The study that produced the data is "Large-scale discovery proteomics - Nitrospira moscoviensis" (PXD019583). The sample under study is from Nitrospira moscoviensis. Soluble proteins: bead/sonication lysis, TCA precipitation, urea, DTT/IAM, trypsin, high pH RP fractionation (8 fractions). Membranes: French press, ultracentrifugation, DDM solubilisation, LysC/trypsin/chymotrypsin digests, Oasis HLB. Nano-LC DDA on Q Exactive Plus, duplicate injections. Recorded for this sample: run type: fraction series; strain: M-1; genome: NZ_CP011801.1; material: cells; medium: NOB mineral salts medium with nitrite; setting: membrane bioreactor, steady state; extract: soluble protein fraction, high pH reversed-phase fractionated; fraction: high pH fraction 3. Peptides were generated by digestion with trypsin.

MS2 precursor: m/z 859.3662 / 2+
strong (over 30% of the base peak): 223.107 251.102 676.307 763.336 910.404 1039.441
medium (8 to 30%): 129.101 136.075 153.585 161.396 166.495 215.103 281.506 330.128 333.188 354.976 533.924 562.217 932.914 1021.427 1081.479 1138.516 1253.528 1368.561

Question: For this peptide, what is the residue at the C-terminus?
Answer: R = arginine.

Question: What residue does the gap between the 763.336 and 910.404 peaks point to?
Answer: The match is phenylalanine (F): gap 147.068, residue mass 147.068.

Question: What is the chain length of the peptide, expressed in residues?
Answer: Residue count: 15.

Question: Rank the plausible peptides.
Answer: {"SYVDDVEFSPMDASR": 0.99}

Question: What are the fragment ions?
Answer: y_3 (333.188) | y_6 (676.307) | y_7 (763.336) | y_8 (910.404) | y_9 (1039.441) | y_10 (1138.516) | y_11 (1253.528) | y_12 (1368.561) | b_2 (251.102) | y_9-H2O (1021.427) | b_5-H2O (562.217) | a_2 (223.107) | VD internal (215.103) | VDD internal (330.128) | immonium Y (136.075)